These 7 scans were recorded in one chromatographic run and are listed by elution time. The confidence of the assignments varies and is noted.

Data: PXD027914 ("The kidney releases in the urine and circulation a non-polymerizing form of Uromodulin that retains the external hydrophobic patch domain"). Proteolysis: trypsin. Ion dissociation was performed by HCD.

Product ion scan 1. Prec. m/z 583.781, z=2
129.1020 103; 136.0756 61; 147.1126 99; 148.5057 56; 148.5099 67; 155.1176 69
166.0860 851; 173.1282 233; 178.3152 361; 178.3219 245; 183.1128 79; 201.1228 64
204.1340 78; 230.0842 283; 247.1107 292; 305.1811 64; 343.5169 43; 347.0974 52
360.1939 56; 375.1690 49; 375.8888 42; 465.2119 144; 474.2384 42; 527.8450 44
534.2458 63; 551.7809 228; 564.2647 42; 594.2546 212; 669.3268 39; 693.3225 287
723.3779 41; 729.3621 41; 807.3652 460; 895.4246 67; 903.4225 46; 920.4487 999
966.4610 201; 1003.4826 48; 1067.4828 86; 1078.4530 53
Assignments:
  147.1126 y1 +K
  204.1340 y2 +G
  305.1811 y3 +T
  465.2119 y4 +C[Carbamidomethyl]
  594.2546 y5 +E
  693.3225 y6 +V
  807.3652 y7 +N
  920.4487 y8 +L
  1067.4828 y9 +M[Oxidation]
  534.2458 y9(2+)
  247.1107 b2 +VM[Oxidation]
  360.1939 b3 +L
  474.2384 b4 +N
  129.1020 y1-H2O
  903.4225 y8-NH3
  1003.4826 y9-CH4SO
  183.1128 b2-CH4SO
  551.7809 precursor-CH4SO(2+)
  375.1690 int M[Oxidation]LN
Matches:
1. VM[Oxidation]LNVEC[Carbamidomethyl]TGK, 99%
Formula: C47H83N13O17S2
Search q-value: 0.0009
Stretches of unproven order: none

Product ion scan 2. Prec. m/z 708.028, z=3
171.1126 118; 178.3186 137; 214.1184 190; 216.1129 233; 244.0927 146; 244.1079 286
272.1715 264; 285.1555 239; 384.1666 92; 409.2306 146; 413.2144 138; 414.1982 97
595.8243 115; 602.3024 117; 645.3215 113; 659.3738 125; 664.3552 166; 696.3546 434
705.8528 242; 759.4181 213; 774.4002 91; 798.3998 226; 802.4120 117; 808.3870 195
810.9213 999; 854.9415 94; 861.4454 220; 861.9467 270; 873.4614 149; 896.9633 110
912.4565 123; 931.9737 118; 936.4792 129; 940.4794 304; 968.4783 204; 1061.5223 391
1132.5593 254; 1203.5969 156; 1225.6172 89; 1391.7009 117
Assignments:
  808.3870 y8
  936.4792 y9 +K
  1391.7009 y13
  696.3546 y13(2+)
  798.3998 y15(2+) +GF
  854.9415 y16(2+) +L
  912.4565 y17(2+) +D
  171.1126 b2 +AV
  414.1982 b4 +QD
  664.3552 y13-CH4SO(2+)
Matches:
1. AVQDLGFPC[Carbamidomethyl]VVKPVM[Oxidation]SSSGK, 50%
2. AVENLGFPC[Carbamidomethyl]VVKPVM[Oxidation]SSSGK, 35%

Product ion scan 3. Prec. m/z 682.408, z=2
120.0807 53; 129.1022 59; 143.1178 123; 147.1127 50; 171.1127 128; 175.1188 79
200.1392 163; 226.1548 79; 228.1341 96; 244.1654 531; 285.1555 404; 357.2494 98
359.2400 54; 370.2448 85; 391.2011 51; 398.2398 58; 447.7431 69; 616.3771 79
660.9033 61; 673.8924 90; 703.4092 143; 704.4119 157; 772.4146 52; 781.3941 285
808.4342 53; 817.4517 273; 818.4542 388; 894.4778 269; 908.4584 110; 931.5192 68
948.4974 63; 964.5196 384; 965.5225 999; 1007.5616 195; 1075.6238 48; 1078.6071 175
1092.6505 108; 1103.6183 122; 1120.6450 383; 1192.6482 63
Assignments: no assignments
Matches: no peptide assigned

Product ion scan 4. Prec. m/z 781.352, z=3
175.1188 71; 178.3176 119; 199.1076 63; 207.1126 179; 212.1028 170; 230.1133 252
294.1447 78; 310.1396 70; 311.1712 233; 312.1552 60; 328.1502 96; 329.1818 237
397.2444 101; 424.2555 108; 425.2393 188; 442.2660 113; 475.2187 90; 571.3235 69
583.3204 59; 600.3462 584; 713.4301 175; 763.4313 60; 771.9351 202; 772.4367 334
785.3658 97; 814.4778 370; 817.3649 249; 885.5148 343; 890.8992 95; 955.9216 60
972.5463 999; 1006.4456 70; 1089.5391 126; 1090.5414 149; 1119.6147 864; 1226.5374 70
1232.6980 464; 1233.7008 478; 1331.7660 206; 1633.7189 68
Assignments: no assignments
Matches: no reliable match

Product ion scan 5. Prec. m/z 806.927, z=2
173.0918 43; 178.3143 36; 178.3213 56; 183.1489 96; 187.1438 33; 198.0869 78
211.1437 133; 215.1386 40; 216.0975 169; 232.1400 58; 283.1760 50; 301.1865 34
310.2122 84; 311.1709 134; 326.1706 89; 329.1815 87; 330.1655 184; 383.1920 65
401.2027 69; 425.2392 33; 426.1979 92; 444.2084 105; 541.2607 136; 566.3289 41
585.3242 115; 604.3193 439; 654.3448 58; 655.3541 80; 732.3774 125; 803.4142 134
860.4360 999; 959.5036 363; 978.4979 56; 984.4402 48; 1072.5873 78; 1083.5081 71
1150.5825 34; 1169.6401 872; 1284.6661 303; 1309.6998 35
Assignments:
  232.1400 y2 +GR
  604.3193 y5 +PFQ
  732.3774 y6 +Q
  803.4142 y7 +A
  860.4360 y8 +G
  959.5036 y9 +V
  1072.5873 y10 +L
  1169.6401 y11 +P
  585.3242 y11(2+)
  1284.6661 y12 +D
  216.0975 b2 +[Carbamyl]-AT
  329.1815 b3 +I
  444.2084 b4 +D
  541.2607 b5 +P
  654.3448 b6 +L
  198.0869 b2-H2O
  311.1709 b3-H2O
  426.1979 b4-H2O
  301.1865 a3
  183.1489 int PL-CO
  187.1438 int TI-CO
  211.1437 int PL
  215.1386 int TI
  310.2122 int PLV
  326.1706 int IDP
  330.1655 int TID
  425.2392 int DPLV
  566.3289 int PLVGAQ
Matches:
1. [Carbamyl]-ATIDPLVGAQPFQGR, 80%

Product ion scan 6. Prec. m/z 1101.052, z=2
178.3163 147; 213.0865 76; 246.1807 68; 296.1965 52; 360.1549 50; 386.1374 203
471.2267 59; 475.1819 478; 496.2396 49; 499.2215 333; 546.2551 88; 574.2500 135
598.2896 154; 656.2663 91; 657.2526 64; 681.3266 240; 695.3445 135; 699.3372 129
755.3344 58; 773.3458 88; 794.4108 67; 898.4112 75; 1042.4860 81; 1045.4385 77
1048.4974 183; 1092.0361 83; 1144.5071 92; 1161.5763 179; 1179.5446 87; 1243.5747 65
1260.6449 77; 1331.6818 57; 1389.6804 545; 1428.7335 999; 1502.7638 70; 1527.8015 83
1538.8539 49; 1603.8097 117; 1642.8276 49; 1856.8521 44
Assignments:
  246.1807 y2 +VK
  1042.4860 y9
  1179.5446 y10 +H
  1389.6804 y12 +PI
  695.3445 y12(2+)
  1502.7638 y13 +L
  1603.8097 y14 +T
  386.1374 b3 +C[Pyro-carbamidomethyl]LE
  499.2215 b4 +L
  598.2896 b5 +V
  699.3372 b6 +T
  1856.8521 b16
  681.3266 b6-H2O
  794.4108 b7-H2O
  471.2267 a4
  1092.0361 precursor-H2O(2+)
Matches:
1. C[Pyro-carbamidomethyl]LELVTLPIHSEC[Carbamidomethyl]SYAVVK, 70%

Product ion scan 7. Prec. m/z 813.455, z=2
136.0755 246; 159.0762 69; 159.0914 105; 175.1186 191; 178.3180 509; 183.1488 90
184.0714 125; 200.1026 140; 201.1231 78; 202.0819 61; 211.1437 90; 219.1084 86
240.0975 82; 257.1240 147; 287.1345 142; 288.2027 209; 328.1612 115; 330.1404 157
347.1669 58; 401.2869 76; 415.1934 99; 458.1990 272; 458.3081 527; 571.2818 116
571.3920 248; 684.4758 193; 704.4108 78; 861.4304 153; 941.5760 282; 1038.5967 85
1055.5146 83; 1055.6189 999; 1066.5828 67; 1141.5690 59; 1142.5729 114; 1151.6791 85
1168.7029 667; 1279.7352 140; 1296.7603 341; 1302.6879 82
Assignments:
  175.1186 y1 +R
  288.2027 y2 +L
  401.2869 y3 +L
  458.3081 y4 +G
  571.3920 y5 +L
  684.4758 y6 +L
  941.5760 y8 +EQ
  1055.6189 y9 +N
  1168.7029 y10 +L
  1296.7603 y11 +Q
  202.0819 b2 +[Carbamyl]-SA
  330.1404 b3 +Q
  458.1990 b4 +Q
  571.2818 b5 +L
  1055.5146 b9
  1038.5967 y9-NH3
  1151.6791 y10-NH3
  1279.7352 y11-NH3
  184.0714 b2-H2O
  200.1026 int AQ
  257.1240 int QQ
  328.1612 int AQQ
Matches:
1. [Carbamyl]-SAQQLNEQLLGLLR, 90%
Formula: C69H120N22O23
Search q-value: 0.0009
Stretches of unproven order: S1-A2, E7-Q8